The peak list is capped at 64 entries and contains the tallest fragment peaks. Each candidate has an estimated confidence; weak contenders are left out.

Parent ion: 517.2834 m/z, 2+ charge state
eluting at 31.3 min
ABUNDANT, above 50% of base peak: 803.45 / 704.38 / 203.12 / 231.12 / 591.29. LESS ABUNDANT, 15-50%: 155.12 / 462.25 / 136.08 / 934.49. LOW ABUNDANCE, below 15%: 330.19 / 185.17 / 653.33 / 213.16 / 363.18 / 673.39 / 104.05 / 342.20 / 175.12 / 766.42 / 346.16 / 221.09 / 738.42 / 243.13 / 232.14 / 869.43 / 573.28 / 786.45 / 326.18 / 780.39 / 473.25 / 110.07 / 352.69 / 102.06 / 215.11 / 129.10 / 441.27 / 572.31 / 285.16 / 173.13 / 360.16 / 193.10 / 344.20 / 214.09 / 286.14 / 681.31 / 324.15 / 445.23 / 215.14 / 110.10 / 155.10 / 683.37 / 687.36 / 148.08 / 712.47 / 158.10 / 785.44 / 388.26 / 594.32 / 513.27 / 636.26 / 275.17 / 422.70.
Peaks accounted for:
ion	m/z
Imm-E	102.06
Imm-M	104.05
y1	175.12
VL-CO internal	185.17
a2	203.12
VL internal	213.16
y2-NH3	215.11
LE-CO internal	215.14
b2	231.12
y2	232.14
LE internal	243.13
b3	330.19
VLE internal	342.20
MVL internal	344.20
y3-NH3	346.16
y6^2	352.69
EVM internal	360.16
y3	363.18
VLEV internal	441.27
y4	462.25
MVLE internal	473.25
b5	572.31
y5-H2O	573.28
y5	591.29
y6-NH3	687.36
y6	704.38
y7-H2O	785.44
y7	803.45
y8	934.49
Top hit: VMVLEVMGR, confident, 99%
Modifications: none | Calculated mass: 1032.5460 Da | Cleavages seen: 8 of 8 | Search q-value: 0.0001 | Precursor neutral mass: 1032.552 Da

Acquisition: Source organism: Desulfofundulus sp. TPOSR. Sample conditions: strain: TPOSR (DSM 110707); genome: GCF_011393055.1; material: cells; treatment: lactate (20 mM) as electron donor; time: mid-exponential phase. Cleaved with trypsin. Mass spectrometer Orbitrap Exploris 480, fragmentation HCD.